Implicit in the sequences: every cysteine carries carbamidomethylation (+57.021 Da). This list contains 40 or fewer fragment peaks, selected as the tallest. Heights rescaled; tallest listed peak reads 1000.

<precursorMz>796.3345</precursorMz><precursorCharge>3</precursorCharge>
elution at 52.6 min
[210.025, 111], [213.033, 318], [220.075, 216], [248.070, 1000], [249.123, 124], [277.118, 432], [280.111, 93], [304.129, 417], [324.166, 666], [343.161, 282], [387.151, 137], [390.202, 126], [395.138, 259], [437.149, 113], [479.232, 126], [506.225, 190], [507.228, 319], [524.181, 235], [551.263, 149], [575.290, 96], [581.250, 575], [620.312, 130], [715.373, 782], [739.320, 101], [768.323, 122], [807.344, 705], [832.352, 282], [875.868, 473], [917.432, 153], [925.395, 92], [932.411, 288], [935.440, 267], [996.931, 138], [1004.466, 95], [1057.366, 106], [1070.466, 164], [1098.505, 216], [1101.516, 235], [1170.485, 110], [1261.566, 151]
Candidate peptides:
#1 SCFELSGANCYYKPEPCPAH | 99%
Modified residues: only the fixed ones
Elemental formula: C103H147N27O33S3
Calculated mass: 2385.9817 Da
Matched intensity: 63%
Cleavages seen: 12 of 19
Source protein: Uncharacterized protein (PLOB_00033923, A0ABN8P3N8)
Protein positions: 81-100
Organism: Porites lobata
Measured neutral mass: 2385.982 Da
Order taken from the database: S1-C2, G7-A8, N9-C10, P14-E15, P16-C17, P18-H20
Interpreted peaks:
- 220.075: a2
- 248.070: b2
- 249.123: int. FE-CO
- 277.118: int. FE
- 324.166: y3
- 390.202: int. FEL
- 395.138: b3
- 437.149: int. CFE
- 524.181: b4
- 581.250: y5
- 768.323: y12++
- 807.344: y7
- 832.352: y14++
- 875.868: y15++
- 917.432: y8-H2O
- 932.411: y16++
- 935.440: y8
- 996.931: y17++
- 1070.466: y18++
- 1098.505: y9
- 1261.566: y10

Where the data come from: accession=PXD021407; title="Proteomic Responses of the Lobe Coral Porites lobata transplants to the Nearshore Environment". The biological material was derived from Porites lobata. Recorded for this sample: material: coral fragment; extract: host S9 post-mitochondrial protein fraction, tryptic digest. The proteins had been digested by trypsin. Fragment spectra were generated by HCD and measured on Q Exactive.